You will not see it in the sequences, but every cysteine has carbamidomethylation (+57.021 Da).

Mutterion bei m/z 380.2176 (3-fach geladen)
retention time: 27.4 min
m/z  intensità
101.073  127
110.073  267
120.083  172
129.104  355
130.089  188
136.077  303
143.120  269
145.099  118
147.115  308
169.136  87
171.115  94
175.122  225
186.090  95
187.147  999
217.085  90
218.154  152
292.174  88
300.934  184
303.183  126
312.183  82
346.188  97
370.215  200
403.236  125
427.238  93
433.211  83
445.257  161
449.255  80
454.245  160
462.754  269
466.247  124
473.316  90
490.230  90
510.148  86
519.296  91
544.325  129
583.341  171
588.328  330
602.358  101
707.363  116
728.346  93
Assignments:
- 147.115: y1
- 218.154: y2
- 473.316: y5
- 602.358: y6
- 370.215: y7 2+
- 427.238: y8 2+
- 462.754: y9 2+
- 519.296: y10 2+
- 129.104: y1-H2O
- 130.089: y1-NH3
- 454.245: y9-NH3 2+
- 187.147: a2
- 110.073: Imm-H
Peptide call: TLANHEAALAK (prob. 0.99)
Mods: none | Chemical formula: C49H83N15O16 | Theoretical neutral mass: 1137.6142 Da | Share of listed intensity explained: 47% | Source protein: Aspartokinase (CKN69_07950, A0A2R7ZZE6) | Observed mass: 1137.631 Da | Termini: one end was not made by the enzyme | Residues whose order the peaks leave open: A7-L9

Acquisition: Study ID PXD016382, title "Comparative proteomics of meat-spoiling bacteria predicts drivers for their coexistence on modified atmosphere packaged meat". Conditions of this sample: material: bacterial cells; medium: meat simulation medium; time: exponential growth phase. Protease: trypsin. Run on Q Exactive HF-X, fragmented with HCD.